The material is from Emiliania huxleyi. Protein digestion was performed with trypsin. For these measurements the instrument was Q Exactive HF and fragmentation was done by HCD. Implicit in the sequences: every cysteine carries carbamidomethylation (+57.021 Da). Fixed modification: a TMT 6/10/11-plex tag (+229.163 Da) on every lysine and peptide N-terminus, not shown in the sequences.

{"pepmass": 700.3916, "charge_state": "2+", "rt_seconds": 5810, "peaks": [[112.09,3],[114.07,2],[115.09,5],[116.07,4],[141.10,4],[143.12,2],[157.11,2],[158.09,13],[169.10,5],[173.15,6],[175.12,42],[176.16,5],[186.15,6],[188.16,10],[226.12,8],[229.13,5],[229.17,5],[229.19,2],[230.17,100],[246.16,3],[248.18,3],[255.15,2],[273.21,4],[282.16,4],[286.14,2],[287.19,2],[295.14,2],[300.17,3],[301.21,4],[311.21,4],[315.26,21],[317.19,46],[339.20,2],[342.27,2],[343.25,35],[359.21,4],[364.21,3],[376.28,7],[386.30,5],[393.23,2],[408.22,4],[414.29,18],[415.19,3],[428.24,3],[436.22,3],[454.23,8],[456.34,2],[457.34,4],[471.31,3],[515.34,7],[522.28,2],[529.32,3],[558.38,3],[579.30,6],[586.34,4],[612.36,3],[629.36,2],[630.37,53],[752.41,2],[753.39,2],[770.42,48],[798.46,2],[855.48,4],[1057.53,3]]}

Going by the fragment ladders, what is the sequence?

Given a precursor m/z of 700.3916 and a charge of 2+, the neutral mass equals 1398.769 Da.

y ions read from the C-terminal end; the starting point is water plus a proton (19.018):
y1 175.12: +156.10 = R
y2 246.16: +71.04 = A
y3 317.19: +71.03 = A
y? 770.42: +453.23 = a stretch that the mass alone does not identify
y? 1057.53: +287.11 = perhaps T + W (order unknown)
End of the y ladder to MH+: 342.25 = L/I with the terminal +229.16

Reading from the N-terminal end, the b series starts at a proton (1.007):
b1 343.25: +342.24 = L/I with the terminal +229.16
b2 414.29: +71.04 = A
b3 515.34: +101.05 = T
b4 630.37: +115.03 = D
b6 798.46: +168.09 = perhaps A + P (order unknown)
b7 855.48: +57.02 = G

The complement of y 317.19 lies 228.11 from b 855.48: perhaps D + L/I, or E + V, or M + P (order unknown)

Combined: LATD(168.09 Da)G(228.11 Da)AAR. These steps give only the mass of each gap. Read L as L or I.

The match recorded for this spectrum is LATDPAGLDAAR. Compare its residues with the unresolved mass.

168.09: PA, 168.090 by calculation
228.11: LD, 228.111 by calculation
Peptide mass: 1398.767 Da (calculated).

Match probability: 0.99
Fragment annotation: 112.09 immonium R-NH3; 141.10 internal PA-CO; 157.11 y1-H2O+; 158.09 y1-NH3+; 169.10 internal PA; 175.12 y1+; 226.12 internal PAG; 229.13 y2-NH3+; 230.17 tag ion; 246.16 y2+; 286.14 internal GLD; 300.17 y3-NH3+; 315.26 a1+; 317.19 y3+; 339.20 internal PAGL; 343.25 b1+; 386.30 a2+; 414.29 b2+; 415.19 y4-NH3+; 454.23 internal PAGLD; 515.34 b3+; 612.36 b4-H2O+; 630.37 b4+; 752.41 y8-H2O+; 753.39 y8-NH3+; 770.42 y8+; 798.46 b6+; 855.48 b7+; 1057.53 y11+